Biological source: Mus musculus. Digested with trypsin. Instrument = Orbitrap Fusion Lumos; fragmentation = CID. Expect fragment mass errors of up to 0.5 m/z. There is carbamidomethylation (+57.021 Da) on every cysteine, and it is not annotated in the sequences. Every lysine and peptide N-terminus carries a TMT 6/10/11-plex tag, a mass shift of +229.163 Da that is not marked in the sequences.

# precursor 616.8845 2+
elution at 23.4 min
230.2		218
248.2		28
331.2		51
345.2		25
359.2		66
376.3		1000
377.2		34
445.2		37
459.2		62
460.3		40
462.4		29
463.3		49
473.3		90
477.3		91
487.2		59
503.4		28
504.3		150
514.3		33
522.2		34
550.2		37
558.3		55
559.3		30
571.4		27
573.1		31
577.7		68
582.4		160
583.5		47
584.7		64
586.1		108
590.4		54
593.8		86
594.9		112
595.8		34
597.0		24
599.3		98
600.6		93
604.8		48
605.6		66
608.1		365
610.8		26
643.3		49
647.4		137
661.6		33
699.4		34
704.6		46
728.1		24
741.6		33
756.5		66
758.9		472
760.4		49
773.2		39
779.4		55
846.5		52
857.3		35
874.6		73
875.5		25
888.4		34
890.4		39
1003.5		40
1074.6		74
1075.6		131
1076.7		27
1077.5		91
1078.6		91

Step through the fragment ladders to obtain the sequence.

Precursor at m/z 616.8845 and 2+, hence neutral mass 1231.754 Da.

The y series is read from the C-terminus and starts from water plus a proton (19.018):
y1 376.3: +357.3 = K(+229.16)
y2 477.3: +101.0 = T
y3 590.4: +113.1 = L/I
y4 647.4: +57.0 = G
y6 874.6: +227.2 = a mass that would fit A + R, or L/I + N, or Q + V
MH+ minus the last y ion: 358.2 = E with the terminal +229.16

b series (read from the N-terminus; start 1.007, a proton):
b2 473.3: +472.3 = a mass that would fit D + Q, or E + N, or G + W, or R + S, after taking off the terminal +229.16
b3 586.1: +112.8 = L/I
b4 643.3: +57.2 = G
b5 756.5: +113.2 = L/I
Last b -> MH+ - H2O (whole peptide): 458.3 = a mass that would fit K(+229.16) + T

Given the precursor mass, the b ion at 473.3 and the y ion at 874.6 break bonds that are 114.1 apart: N

The sequence assigned to this spectrum is ENLGITK, and its computed mass is 1231.754 Da. The steps do not tell L from I, so the letters chosen there are not shown by the ladders.

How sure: near certain
Explained peaks: a1 = 331.2 | y1 = 376.3 | y1 iso1 = 377.2 | a2 = 445.2 | y2-H2O = 459.2 | b2 = 473.3 | y2 = 477.3 | a3 = 558.3 | b3 = 586.1 | y3 = 590.4 | parent-H2O++ = 608.1 | b4 = 643.3 | y4 = 647.4 | b5 = 756.5 | y6 = 874.6 | y6 iso1 = 875.5